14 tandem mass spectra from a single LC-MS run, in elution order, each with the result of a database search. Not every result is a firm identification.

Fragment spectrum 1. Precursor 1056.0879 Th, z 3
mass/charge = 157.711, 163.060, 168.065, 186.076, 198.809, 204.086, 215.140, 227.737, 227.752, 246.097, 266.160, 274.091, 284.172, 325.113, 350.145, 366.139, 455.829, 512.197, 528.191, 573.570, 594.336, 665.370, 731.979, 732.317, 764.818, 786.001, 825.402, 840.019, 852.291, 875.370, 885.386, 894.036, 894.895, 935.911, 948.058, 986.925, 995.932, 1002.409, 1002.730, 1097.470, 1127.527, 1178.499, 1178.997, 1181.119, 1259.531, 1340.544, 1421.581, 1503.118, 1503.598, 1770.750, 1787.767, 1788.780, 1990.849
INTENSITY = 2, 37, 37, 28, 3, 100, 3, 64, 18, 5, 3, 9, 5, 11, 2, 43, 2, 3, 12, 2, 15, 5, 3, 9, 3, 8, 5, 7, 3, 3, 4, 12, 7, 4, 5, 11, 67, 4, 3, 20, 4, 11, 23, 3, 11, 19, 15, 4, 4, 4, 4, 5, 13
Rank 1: EIC[+57.0215]SGNSSQC[+57.0215]APNVHK with an N-glycan of about 1378 Da, composition not settled
Conf.: 90%
Lower-ranked matches: n/a
Observed mass: 3165.242 Da
Peak identities:
168.065  HexNAc-2H2O oxonium
186.076  HexNAc-H2O oxonium
204.086  HexNAc oxonium
215.140  a2
266.160  y2-H2O
284.172  y2
366.139  HexHexNAc oxonium
528.191  Hex2HexNAc oxonium
594.336  y5
665.370  y6
731.979  Y2+++
764.818  y14-NH3++
786.001  Y3+++
825.402  y7
840.019  Y4+++
894.036  Y5+++
995.932  Y1++
1097.470  Y2++
1127.527  y10
1178.499  Y3++
1178.997  Y3++ 13C
1259.531  Y4++
1340.544  Y5++
1787.767  Y0
1788.780  Y0 13C
1990.849  Y1

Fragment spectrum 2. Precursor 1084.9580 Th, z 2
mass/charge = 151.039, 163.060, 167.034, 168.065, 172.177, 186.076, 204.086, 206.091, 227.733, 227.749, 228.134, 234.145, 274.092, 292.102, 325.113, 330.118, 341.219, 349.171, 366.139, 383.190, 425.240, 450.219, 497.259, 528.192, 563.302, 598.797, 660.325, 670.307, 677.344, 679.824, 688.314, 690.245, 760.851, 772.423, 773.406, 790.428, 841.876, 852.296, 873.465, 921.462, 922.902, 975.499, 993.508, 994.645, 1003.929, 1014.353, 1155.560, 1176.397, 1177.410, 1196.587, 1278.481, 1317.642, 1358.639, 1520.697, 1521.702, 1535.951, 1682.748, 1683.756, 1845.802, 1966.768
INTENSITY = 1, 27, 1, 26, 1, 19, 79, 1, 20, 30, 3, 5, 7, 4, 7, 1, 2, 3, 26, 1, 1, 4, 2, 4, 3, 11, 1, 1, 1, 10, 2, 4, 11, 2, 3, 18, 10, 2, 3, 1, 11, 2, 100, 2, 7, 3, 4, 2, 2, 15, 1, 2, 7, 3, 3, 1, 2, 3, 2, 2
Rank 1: LNLTDSK plus an N-glycan near 1378 Da; its composition is open
Conf.: 90%
Lower-ranked matches: n/a
Observed mass: 2167.901 Da
Peak identities:
168.065  HexNAc-2H2O oxonium
186.076  HexNAc-H2O oxonium
204.086  HexNAc oxonium
228.134  b2
234.145  y2
341.219  b3
349.171  y3
366.139  HexHexNAc oxonium
425.240  b4-NH3
450.219  y4
497.259  Y1++
528.192  Hex2HexNAc oxonium
563.302  y5
598.797  Y2++
660.325  y6-NH3
677.344  y6
679.824  Y3++
760.851  Y4++
790.428  Y0
841.876  Y5++
993.508  Y1
1196.587  Y2
1358.639  Y3
1520.697  Y4
1521.702  Y4 13C
1682.748  Y5
1683.756  Y5 13C

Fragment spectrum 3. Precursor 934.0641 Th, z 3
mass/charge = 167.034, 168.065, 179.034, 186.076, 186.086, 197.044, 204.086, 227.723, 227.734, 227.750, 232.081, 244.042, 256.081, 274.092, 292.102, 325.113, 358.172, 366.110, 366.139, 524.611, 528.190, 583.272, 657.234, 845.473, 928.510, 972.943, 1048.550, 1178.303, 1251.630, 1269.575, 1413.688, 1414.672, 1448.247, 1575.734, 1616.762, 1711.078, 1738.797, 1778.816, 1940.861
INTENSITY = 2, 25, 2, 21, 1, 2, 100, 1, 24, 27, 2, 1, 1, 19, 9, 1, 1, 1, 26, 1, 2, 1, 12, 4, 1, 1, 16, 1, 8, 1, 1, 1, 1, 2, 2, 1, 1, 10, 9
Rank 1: AN[+1954.7036]ATIEVK
Conf.: 90%
Lower-ranked matches: n/a
Error: +0.5 ppm
Intensity explained: 72%
Backbone bonds with an ion: 2 of 7
Observed mass: 2799.170 Da
Peak identities:
168.065  HexNAc-2H2O oxonium
186.076  HexNAc-H2O oxonium
186.086  b2
204.086  HexNAc oxonium
274.092  NeuAc-H2O oxonium
292.102  NeuAc oxonium
358.172  b4
366.139  HexHexNAc oxonium
528.190  Hex2HexNAc oxonium
583.272  b6-NH3
657.234  HexHexNAcNeuAc oxonium
845.473  Y0
1048.550  Y1
1251.630  Y2
1413.688  Y3
1575.734  Y4

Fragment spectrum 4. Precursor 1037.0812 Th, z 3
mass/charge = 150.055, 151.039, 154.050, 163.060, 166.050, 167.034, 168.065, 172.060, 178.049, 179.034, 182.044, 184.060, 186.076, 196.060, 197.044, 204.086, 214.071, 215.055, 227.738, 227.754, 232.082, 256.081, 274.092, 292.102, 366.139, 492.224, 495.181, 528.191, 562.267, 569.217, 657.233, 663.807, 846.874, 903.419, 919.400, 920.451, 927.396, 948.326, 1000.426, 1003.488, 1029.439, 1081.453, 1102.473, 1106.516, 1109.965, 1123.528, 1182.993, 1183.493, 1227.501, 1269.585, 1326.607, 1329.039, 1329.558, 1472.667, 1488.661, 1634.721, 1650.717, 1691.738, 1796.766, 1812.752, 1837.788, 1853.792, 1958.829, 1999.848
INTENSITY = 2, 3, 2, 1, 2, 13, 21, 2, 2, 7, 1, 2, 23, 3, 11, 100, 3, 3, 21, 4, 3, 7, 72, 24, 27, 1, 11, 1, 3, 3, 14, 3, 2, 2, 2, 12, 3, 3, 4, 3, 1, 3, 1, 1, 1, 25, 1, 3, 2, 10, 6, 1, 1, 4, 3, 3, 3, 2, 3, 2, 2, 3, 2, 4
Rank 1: unidentified
Observed mass: 3108.222 Da

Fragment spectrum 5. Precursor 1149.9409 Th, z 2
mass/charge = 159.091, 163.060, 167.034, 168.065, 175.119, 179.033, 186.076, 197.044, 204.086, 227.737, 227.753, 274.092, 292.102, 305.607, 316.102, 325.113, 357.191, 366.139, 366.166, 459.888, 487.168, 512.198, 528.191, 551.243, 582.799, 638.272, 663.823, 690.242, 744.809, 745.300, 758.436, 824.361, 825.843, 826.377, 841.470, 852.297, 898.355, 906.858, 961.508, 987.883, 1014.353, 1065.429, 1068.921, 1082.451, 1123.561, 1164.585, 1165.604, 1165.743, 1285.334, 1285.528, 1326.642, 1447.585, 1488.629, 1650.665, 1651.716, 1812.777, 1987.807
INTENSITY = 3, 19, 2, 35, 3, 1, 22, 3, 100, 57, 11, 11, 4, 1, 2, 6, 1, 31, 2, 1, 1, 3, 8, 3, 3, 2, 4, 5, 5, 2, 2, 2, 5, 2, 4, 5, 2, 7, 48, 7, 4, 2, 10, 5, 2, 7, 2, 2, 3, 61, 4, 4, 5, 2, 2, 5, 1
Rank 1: SGNWSGMMGR, glycosylated (about 1216 Da of glycan, composition uncertain)
Conf.: 90%
Lower-ranked matches: n/a
Observed mass: 2297.867 Da
Peak identities:
159.091  imm. W
168.065  HexNAc-2H2O oxonium
175.119  y1
186.076  HexNAc-H2O oxonium
204.086  HexNAc oxonium
366.139  HexHexNAc oxonium
528.191  Hex2HexNAc oxonium
551.243  y5
638.272  y6
744.809  Y2++
824.361  y7
825.843  Y3++
906.858  Y4++
987.883  Y5++
1082.451  Y0
1285.528  Y1
1488.629  Y2
1650.665  Y3

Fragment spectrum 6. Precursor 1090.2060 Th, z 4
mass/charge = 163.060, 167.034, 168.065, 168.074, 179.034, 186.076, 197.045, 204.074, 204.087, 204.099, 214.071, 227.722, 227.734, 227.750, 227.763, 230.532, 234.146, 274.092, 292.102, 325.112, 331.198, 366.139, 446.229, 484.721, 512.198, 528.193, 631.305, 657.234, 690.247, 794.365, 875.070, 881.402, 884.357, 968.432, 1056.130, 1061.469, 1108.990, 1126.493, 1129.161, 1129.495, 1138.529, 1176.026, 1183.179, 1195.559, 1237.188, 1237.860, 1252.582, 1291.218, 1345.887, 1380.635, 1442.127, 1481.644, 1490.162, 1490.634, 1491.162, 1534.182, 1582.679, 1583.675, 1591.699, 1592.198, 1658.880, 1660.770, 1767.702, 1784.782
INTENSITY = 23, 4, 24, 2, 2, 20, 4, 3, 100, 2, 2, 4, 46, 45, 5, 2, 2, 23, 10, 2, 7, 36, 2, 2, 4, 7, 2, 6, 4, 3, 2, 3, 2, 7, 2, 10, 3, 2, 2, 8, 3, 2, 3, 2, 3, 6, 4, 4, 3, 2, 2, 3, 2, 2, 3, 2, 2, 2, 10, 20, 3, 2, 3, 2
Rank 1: ENDTGIVGQHSSC[+57.0215]DVQGGGISSYANDPSK with an N-glycan of about 1378 Da, composition not settled
Conf.: 90%
Lower-ranked matches: n/a
Observed mass: 4356.795 Da
Peak identities:
168.065  HexNAc-2H2O oxonium
186.076  HexNAc-H2O oxonium
204.087  HexNAc oxonium
234.146  y2
331.198  y3
366.139  HexHexNAc oxonium
446.229  y4
484.721  y9++
528.193  Hex2HexNAc oxonium
631.305  y6
794.365  y7
881.402  y8
884.357  b17-NH3++
968.432  y9
1061.469  Y1+++
1129.161  Y2+++
1129.495  Y2+++ 13C
1183.179  Y3+++
1195.559  y12
1237.188  Y4+++
1252.582  y13
1291.218  Y5+++
1380.635  y14
1490.162  Y0++
1591.699  Y1++
1592.198  Y1++ 13C

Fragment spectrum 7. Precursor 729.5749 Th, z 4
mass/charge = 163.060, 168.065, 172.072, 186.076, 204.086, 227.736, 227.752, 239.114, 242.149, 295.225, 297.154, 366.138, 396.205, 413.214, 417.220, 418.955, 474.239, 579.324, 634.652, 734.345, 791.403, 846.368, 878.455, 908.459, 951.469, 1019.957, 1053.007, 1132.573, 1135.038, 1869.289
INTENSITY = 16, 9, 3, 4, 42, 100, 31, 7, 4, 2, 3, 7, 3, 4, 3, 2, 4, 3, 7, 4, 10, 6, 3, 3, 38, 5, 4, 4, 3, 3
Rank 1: THN[+1216.4229]LTNLNPDLQYR
Conf.: 90%
Lower-ranked matches: n/a
Error: -0.3 ppm
Intensity explained: 43%
Backbone bonds with an ion: 4 of 13
Observed mass: 2914.270 Da
Peak identities:
168.065  HexNAc-2H2O oxonium
186.076  HexNAc-H2O oxonium
204.086  HexNAc oxonium
239.114  b2
242.149  LQ internal
366.138  HexHexNAc oxonium
396.205  y6++
579.324  y4
634.652  Y1+++
791.403  y6
908.459  b8
951.469  Y1++
1053.007  Y2++
1132.573  y9

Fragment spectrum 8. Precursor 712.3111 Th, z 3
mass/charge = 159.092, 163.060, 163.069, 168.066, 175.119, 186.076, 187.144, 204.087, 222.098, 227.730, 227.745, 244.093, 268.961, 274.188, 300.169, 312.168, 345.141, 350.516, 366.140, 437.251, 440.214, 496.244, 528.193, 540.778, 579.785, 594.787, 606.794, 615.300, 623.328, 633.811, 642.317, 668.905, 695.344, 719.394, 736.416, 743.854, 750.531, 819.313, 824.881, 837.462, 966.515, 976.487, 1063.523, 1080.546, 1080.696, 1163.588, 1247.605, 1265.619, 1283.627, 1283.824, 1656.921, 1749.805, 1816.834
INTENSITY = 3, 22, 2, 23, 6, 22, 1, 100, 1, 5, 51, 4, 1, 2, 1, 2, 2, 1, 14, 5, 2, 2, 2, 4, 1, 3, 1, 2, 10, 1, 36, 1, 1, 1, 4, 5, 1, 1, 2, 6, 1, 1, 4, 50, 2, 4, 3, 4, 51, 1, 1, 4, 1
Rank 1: N[+1054.3700]ETIWYVR
Conf.: 90%
Lower-ranked matches: n/a
Error: +0.7 ppm
Intensity explained: 74%
Backbone bonds with an ion: 6 of 7
Observed mass: 2133.911 Da
Peak identities:
159.092  imm. W
168.066  HexNAc-2H2O oxonium
175.119  y1
186.076  HexNAc-H2O oxonium
204.087  HexNAc oxonium
244.093  b2
274.188  y2
300.169  IW internal
312.168  y4++
345.141  b3
366.140  HexHexNAc oxonium
437.251  y3
440.214  b4-H2O
496.244  Y2+++
528.193  Hex2HexNAc oxonium
540.778  Y0++
623.328  y4
642.317  Y1++
719.394  y5-NH3
736.416  y5
743.854  Y2++
824.881  Y3++
837.462  y6
1080.546  Y0
1283.627  Y1

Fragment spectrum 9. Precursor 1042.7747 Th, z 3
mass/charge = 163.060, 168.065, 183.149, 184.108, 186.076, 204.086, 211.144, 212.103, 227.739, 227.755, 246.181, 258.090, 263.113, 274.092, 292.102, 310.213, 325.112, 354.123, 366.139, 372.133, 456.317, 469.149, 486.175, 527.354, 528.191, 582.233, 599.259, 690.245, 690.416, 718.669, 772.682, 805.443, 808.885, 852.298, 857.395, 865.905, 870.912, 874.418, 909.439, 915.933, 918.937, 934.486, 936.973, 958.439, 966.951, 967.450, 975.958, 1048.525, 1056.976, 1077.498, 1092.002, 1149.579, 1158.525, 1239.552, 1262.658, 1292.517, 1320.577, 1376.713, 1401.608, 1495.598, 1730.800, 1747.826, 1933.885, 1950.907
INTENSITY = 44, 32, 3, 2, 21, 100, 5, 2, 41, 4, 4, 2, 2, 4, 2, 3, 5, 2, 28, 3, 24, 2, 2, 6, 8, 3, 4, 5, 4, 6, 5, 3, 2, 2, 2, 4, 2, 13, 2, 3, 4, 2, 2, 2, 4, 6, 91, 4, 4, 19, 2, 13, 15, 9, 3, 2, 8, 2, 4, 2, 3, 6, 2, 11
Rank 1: NPC[+57.0215]NITNEDYAPLVK plus an N-glycan near 1378 Da; its composition is open
Conf.: 90%
Lower-ranked matches: n/a
Observed mass: 3125.302 Da
Peak identities:
168.065  HexNAc-2H2O oxonium
183.149  PL-CO internal
184.108  a2
186.076  HexNAc-H2O oxonium
204.086  HexNAc oxonium
211.144  PL internal
212.103  b2
246.181  y2
258.090  PC[+57.0215] internal
310.213  PLV internal
354.123  b3-H2O
366.139  HexHexNAc oxonium
372.133  b3
456.317  y4
469.149  b4-NH3
486.175  b4
527.354  y5
528.191  Hex2HexNAc oxonium
582.233  b5-NH3
599.259  b5
690.416  y6
718.669  Y2+++
772.682  Y3+++
805.443  y7
808.885  y14-NH3++
874.418  Y0++
934.486  y8
975.958  Y1++
1048.525  y9
1077.498  Y2++
1149.579  y10
1158.525  Y3++
1239.552  Y4++
1262.658  y11
1292.517  b11
1320.577  Y5++
1376.713  y12
1747.826  Y0
1950.907  Y1

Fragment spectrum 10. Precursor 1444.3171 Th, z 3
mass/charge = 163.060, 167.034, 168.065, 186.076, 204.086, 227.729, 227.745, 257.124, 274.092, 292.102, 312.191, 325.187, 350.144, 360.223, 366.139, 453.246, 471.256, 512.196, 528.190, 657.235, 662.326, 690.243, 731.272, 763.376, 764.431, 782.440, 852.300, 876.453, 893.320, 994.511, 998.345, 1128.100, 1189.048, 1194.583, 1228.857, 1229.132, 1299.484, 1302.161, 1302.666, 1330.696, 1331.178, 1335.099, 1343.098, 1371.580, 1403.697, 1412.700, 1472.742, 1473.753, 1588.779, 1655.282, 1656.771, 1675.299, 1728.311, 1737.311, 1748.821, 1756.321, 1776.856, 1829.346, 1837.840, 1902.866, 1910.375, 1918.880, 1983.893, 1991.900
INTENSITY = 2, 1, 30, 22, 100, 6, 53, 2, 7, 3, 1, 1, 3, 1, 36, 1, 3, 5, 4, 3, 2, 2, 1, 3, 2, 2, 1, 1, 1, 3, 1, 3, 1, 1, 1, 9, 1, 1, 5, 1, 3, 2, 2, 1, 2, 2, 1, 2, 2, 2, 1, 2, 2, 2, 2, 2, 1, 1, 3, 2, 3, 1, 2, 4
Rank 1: ITQQPLTPASQVNLTC[+57.0215]QVQK with an N-glycan of about 2077 Da, composition not settled
Conf.: 90%
Lower-ranked matches: n/a
Observed mass: 4329.929 Da
Peak identities:
168.065  HexNAc-2H2O oxonium
186.076  HexNAc-H2O oxonium
204.086  HexNAc oxonium
257.124  QQ internal
312.191  PLT internal
325.187  b3-H2O
366.139  HexHexNAc oxonium
453.246  b4-H2O
471.256  b4
512.196  HexHexNAcFuc oxonium
528.190  Hex2HexNAc oxonium
662.326  y5
763.376  y6
764.431  b7-H2O
782.440  b7
876.453  y7
1229.132  Y1++
1302.161  Y1+Fuc++
1403.697  Y2+Fuc++
1472.742  y13
1473.753  y13 13C

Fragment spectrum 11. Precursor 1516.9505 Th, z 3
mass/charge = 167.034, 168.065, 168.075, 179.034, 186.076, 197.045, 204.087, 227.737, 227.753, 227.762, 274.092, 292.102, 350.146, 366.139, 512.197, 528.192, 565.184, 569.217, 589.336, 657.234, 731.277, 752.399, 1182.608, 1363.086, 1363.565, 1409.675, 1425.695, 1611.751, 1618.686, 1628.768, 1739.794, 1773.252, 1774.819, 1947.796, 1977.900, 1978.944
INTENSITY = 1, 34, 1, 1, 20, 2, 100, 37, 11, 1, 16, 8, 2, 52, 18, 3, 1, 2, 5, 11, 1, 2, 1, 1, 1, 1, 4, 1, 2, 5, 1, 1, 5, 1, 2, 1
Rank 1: N[+3122.1213]ESLETYPLTMK as its M+1 isotope
Conf.: 90%
Lower-ranked matches: n/a
Intensity explained: 80%
Backbone bonds with an ion: 3 of 11
Observed mass: 4547.830 Da (M+1 peak)
Peak identities:
168.065  HexNAc-2H2O oxonium
186.076  HexNAc-H2O oxonium
204.087  HexNAc oxonium
274.092  NeuAc-H2O oxonium
292.102  NeuAc oxonium
366.139  HexHexNAc oxonium
512.197  HexHexNAcFuc oxonium
528.192  Hex2HexNAc oxonium
589.336  y5
657.234  HexHexNAcNeuAc oxonium
752.399  y6
1182.608  y10
1425.695  Y0
1628.768  Y1
1774.819  Y1+Fuc
1977.900  Y2+Fuc

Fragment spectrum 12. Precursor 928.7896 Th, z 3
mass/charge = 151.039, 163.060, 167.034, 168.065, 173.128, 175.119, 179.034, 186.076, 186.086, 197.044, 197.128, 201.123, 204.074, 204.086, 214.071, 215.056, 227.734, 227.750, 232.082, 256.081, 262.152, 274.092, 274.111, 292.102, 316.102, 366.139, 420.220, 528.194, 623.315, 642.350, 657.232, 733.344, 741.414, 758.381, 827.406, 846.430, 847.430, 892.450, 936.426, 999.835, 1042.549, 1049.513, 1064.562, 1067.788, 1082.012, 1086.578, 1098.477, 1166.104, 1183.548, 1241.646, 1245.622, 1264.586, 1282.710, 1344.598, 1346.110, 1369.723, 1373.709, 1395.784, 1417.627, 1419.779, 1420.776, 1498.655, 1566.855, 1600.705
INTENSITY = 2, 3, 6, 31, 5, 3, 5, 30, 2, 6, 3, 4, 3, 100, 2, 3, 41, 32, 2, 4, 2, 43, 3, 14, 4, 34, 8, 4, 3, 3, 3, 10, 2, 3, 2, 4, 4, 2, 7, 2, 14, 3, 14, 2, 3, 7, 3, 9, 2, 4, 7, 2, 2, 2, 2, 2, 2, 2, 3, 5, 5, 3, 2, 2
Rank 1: TVLTGTSVQAQPVLPTDSASR with O-linked sugar of composition HexNAc1Hex1NeuAc1 (+656.228 Da); the site is not settled
Conf.: 90%
Lower-ranked matches: n/a
Observed mass: 2783.347 Da
Peak identities:
168.065  HexNAc-2H2O oxonium
173.128  a2
175.119  y1
186.076  HexNAc-H2O oxonium
197.128  PV internal
201.123  b2
204.086  HexNAc oxonium
262.152  y2
274.092  NeuAc-H2O oxonium
292.102  NeuAc oxonium
366.139  HexHexNAc oxonium
420.220  y4
642.350  b7-H2O
657.232  HexHexNAcNeuAc oxonium
733.344  y7
741.414  b8-H2O
846.430  y8
1042.549  y10
1064.562  Y0++
1086.578  b11
1166.104  Y1++
1241.646  y12
1282.710  b13
1395.784  b14

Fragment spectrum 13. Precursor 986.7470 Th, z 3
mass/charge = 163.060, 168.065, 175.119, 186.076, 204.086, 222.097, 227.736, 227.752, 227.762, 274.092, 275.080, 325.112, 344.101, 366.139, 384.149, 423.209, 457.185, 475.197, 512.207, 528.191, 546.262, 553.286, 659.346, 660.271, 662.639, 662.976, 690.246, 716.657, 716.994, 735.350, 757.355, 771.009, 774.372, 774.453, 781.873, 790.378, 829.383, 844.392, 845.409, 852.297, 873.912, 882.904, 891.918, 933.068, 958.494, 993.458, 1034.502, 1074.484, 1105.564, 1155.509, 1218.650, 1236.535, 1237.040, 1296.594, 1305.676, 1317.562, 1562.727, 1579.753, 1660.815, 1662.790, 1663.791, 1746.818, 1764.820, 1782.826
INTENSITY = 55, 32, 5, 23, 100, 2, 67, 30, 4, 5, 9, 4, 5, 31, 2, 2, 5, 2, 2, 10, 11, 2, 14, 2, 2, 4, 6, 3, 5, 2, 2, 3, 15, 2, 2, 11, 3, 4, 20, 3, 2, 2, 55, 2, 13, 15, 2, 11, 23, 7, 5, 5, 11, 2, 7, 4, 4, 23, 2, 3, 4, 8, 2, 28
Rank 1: N[+1378.4757]C[+57.0215]SIFLADINQER
Conf.: 90%
Lower-ranked matches: n/a
Error: -0.9 ppm
Intensity explained: 68%
Backbone bonds with an ion: 9 of 12
Observed mass: 2957.219 Da
Peak identities:
168.065  HexNAc-2H2O oxonium
175.119  y1
186.076  HexNAc-H2O oxonium
204.086  HexNAc oxonium
275.080  b2
344.101  b3-H2O
366.139  HexHexNAc oxonium
423.209  y7++
457.185  b4-H2O
475.197  b4
528.191  Hex2HexNAc oxonium
546.262  y4
553.286  y9++
659.346  y5
662.639  Y2+++
716.657  Y3+++
716.994  Y3+++ 13C
735.350  b6
774.372  y6
790.378  Y0++
845.409  y7
891.918  Y1++
958.494  y8
993.458  Y2++
1034.502  b9
1074.484  Y3++
1105.564  y9
1155.509  Y4++
1218.650  y10
1236.535  Y5++
1237.040  Y5++ 13C
1305.676  y11
1579.753  Y0
1782.826  Y1

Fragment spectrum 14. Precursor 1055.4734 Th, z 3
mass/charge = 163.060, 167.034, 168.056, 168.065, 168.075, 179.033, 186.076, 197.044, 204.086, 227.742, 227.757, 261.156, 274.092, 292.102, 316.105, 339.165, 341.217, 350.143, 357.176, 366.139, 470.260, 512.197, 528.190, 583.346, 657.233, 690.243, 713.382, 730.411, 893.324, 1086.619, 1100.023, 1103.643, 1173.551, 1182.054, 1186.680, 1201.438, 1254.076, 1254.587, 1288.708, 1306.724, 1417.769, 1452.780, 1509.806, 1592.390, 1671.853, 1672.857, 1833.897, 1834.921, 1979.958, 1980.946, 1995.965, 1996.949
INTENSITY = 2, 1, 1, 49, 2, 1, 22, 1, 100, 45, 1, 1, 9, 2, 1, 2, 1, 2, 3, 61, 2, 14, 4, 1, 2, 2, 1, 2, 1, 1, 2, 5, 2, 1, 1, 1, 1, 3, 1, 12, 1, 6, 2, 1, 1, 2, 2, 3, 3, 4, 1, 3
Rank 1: ELNILFLN[+2059.7349]K as its M+1 isotope
Conf.: 90%
Lower-ranked matches: n/a
Intensity explained: 78%
Backbone bonds with an ion: 5 of 8
Observed mass: 3163.398 Da (M+1 peak)
Peak identities:
168.065  HexNAc-2H2O oxonium
186.076  HexNAc-H2O oxonium
204.086  HexNAc oxonium
261.156  y2
274.092  NeuAc-H2O oxonium
292.102  NeuAc oxonium
339.165  b3-H2O
341.217  LNI internal
357.176  b3
366.139  HexHexNAc oxonium
470.260  b4
512.197  HexHexNAcFuc oxonium
528.190  Hex2HexNAc oxonium
583.346  b5
657.233  HexHexNAcNeuAc oxonium
713.382  b6-NH3
730.411  b6
1103.643  Y0
1306.724  Y1
1452.780  Y1+Fuc
1509.806  Y2
1671.853  Y3
1672.857  Y3 13C
1833.897  Y4
1995.965  Y5

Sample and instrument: Proteolysis: trypsin. Dissociation method: HCD.